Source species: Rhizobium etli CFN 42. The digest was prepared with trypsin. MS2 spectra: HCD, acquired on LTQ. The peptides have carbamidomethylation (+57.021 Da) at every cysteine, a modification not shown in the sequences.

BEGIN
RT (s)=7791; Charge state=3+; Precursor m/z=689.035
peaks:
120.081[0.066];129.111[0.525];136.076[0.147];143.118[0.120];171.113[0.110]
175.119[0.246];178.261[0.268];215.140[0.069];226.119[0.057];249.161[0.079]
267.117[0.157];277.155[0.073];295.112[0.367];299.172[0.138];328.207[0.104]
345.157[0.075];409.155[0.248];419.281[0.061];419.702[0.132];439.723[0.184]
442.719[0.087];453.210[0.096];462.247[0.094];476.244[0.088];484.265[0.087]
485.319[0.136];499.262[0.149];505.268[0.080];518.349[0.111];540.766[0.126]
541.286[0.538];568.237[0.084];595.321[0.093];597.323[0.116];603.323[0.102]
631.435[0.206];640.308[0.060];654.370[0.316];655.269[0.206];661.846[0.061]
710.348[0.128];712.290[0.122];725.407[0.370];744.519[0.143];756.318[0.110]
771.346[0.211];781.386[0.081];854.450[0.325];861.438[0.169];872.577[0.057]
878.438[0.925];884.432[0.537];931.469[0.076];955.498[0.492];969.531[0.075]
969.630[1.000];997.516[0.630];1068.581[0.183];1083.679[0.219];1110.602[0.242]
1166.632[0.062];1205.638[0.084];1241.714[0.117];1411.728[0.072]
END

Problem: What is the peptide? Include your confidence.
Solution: AAERPDMILLTEAIGAHTR [0.99]

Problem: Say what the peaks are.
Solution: 175.119 is y1 | 442.719 is b8^2 | 484.265 is y4 | 499.262 is b9^2 | 541.286 is y5 | 597.323 is b11-18^2 | 640.308 is b6 | 654.370 is y6 | 661.846 is b12-18^2 | 725.407 is y7 | 771.346 is b7 | 854.450 is y8 | 884.432 is b8 | 955.498 is y9 | 997.516 is b9 | 1068.581 is y10 | 1110.602 is b10 | 1411.728 is b13

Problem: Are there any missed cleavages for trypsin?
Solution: No, none.

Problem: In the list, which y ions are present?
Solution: y1, y4, y5, y6, y7, y8, y9 and y10.